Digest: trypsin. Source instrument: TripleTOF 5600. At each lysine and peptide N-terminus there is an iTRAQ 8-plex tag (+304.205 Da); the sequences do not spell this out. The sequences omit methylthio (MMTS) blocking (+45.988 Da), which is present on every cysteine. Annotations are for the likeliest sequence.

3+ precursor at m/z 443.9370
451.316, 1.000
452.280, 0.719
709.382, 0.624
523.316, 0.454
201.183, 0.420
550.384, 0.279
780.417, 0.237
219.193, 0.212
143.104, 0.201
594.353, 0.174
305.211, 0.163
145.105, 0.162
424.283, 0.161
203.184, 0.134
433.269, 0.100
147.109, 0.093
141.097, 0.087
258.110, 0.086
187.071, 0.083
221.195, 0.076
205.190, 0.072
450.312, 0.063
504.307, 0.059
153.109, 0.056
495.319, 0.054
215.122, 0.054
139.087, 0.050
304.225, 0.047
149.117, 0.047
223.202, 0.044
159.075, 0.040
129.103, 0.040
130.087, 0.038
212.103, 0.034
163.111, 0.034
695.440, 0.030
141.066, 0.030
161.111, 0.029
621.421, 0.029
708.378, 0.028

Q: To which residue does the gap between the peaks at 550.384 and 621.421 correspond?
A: The gap comes to 71.037. The residue that fits is alanine (A), residue mass 71.037.

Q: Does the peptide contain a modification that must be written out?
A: None.

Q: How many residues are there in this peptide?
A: Length: 7 residues.

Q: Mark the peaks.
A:
mz,ion
451.316,y1
452.280,b1
709.382,b4
523.316,b2
550.384,y2
780.417,b5
594.353,b3
305.211,intact tag
424.283,a1
258.110,internal-AAD
187.071,internal-AD
495.319,a2
159.075,internal-AD-CO
621.421,y3

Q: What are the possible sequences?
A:
1) FAADAVK - near certain, 99%

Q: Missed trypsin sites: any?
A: Missed cleavages: none.